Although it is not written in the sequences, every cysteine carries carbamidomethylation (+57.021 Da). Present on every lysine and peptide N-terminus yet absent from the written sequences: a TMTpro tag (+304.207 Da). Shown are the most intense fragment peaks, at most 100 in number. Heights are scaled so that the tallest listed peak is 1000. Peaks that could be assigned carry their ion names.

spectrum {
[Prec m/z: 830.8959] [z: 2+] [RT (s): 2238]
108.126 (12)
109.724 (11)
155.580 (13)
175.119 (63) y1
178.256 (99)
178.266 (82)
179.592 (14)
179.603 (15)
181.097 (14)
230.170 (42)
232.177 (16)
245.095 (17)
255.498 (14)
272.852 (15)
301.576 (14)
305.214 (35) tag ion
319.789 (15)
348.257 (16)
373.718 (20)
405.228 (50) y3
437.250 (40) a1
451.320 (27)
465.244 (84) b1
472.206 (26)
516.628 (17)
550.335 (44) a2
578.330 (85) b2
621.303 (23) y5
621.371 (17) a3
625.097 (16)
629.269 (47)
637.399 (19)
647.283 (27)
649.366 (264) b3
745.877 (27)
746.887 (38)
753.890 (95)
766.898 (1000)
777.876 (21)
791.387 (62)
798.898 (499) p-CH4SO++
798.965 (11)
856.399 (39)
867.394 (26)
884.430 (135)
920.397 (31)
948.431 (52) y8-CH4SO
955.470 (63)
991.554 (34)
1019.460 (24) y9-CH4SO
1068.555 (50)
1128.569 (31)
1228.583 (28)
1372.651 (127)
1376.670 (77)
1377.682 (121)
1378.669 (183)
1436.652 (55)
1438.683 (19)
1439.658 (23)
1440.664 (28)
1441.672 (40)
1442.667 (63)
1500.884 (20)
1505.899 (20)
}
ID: CLAPM[Oxidation]M[Oxidation]SEVMR
Probability correct: 98%
Other candidates: n/a
PTMs: oxidation on M5 and oxidation on M6; Chemical formula: C61[13C]7H118N16[15N]2O21S4; Calculated mass: 1659.7777 Da; Share of listed intensity explained: 29%; Bonds covered: 6 of 10; Observed mass: 1659.777 Da; Order taken from the database: P4-M6, S7-E8, V9-M10

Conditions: The sample was sourced from Mus musculus. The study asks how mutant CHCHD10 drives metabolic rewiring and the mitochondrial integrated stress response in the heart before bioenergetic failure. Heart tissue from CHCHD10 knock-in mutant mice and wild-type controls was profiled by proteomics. Conditions of this sample: material: heart. Digestion enzyme: trypsin. How were the spectra acquired? On Orbitrap Fusion Lumos, using HCD.